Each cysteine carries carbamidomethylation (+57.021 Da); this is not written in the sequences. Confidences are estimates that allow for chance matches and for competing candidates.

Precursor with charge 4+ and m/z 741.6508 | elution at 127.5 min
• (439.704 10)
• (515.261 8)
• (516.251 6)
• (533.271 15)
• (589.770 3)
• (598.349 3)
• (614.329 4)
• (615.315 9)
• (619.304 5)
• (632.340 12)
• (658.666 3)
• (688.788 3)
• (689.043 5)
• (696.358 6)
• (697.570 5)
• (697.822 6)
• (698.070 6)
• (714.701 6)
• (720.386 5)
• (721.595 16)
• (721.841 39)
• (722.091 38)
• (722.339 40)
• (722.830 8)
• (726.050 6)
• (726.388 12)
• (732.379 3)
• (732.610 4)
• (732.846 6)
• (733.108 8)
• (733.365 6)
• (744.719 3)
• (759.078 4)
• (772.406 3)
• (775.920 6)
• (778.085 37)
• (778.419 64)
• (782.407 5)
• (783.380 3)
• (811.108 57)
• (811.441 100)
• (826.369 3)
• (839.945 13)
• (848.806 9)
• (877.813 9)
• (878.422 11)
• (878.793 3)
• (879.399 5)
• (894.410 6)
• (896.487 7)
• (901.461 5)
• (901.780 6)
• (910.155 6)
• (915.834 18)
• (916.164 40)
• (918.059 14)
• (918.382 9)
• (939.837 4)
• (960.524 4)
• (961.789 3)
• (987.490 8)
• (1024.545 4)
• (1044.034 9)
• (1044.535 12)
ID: FANSLVGVQQQLQAFNTYRTVEKPPK
Match confidence: secure, 99%
Modified residues: none
Elemental formula: C134H211N37O39
Backbone bonds with an ion: 14 of 25
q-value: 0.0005
Organism: Mus musculus
Precursor neutral mass: 2962.574 Da
Order taken from the database: F1-A2, A14-V21, E22-P25
Peak assignments: {"598.349": "y5", "775.920": "y13(2+)", "839.945": "y14(2+)", "896.487": "y15(2+)", "960.524": "y16(2+)", "1024.545": "y17(2+)", "726.050": "y18(3+)", "759.078": "y19(3+)", "778.085": "y20(3+)", "811.108": "y21(3+)", "848.806": "y22(3+)", "877.813": "y23(3+)", "915.834": "y24(3+)", "533.271": "b5", "632.340": "b6", "1044.535": "b10", "939.837": "b25(3+)", "515.261": "b5-H2O", "516.251": "b5-NH3", "614.329": "b6-H2O", "615.315": "b6-NH3", "726.388": "y18(3+) iso1", "778.419": "y20(3+) iso1", "811.441": "y21(3+) iso1", "916.164": "y24(3+) iso1"}

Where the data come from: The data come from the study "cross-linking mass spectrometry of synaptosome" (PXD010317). The biological material was derived from Mus musculus. Cross-linking mass spectrometry with the MS-cleavable cross-linker DSSO was used to map protein-protein interactions and complex architecture in synaptosome and microsome fractions from mouse hippocampus and cerebellum. Each preparation was fractionated by strong cation exchange and the later, higher-charged fractions were analysed by LC-MS. The sample: run type: fraction series; strain: C57BL/6; material: hippocampus; extract: synaptosome fraction; treatment: DSSO cross-linking; fraction: SCX fraction 17. Proteolysis: trypsin. The spectra come from LTQ Orbitrap Elite, and fragmentation was by CID.